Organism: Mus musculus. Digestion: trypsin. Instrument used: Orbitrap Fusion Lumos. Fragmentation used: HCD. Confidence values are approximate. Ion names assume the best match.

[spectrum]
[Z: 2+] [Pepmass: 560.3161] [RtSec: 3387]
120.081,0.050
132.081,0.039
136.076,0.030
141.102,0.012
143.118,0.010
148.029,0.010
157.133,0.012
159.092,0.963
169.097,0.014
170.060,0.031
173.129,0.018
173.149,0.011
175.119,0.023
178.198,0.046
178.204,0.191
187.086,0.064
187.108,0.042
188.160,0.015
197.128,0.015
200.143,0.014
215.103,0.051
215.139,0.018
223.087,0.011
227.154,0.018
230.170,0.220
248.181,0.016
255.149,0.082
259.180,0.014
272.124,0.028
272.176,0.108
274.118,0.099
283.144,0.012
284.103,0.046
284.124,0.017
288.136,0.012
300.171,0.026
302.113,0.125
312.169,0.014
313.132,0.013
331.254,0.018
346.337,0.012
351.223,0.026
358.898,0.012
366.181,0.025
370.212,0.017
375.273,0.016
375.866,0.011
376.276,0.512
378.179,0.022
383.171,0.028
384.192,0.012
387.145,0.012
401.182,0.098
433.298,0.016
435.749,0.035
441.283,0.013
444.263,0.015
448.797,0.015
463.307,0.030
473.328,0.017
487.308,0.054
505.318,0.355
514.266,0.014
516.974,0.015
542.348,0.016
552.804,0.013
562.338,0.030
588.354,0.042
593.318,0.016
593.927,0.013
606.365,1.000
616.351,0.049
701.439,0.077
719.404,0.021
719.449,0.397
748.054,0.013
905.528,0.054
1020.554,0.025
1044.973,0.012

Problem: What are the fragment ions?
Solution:
* 376.276 = y1+
* 505.318 = y2+
* 606.365 = y3+
* 719.449 = y4+
* 905.528 = y5+
* 1020.554 = y6+
* 215.103 = b2+
* 401.182 = b3+
* 514.266 = b4+
* 487.308 = y2-H2O+
* 588.354 = y3-H2O+
* 701.439 = y4-H2O+
* 351.223 = y4-H2O++
* 444.263 = y5-H2O++
* 383.171 = b3-H2O+
* 187.108 = a2+
* 197.128 = int. LT-H2O
* 215.139 = int. LT
* 272.176 = int. WL-CO
* 274.118 = int. DW-CO
* 300.171 = int. WL
* 302.113 = int. DW
* 159.092 = immonium W
* 230.170 = cleaved tag

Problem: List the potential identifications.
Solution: VDWLTEK(tmt)
P(correct): 99%
Other possibilities: -

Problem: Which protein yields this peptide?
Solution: Eukaryotic initiation factor 4A-I (Eif4a1, P60843), residues 285 to 291 (shared; other genes: 4).

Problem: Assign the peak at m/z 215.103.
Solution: m/z: 215.103 | Ion: b2+ | Description: the first 2 residues (VD), charge 1+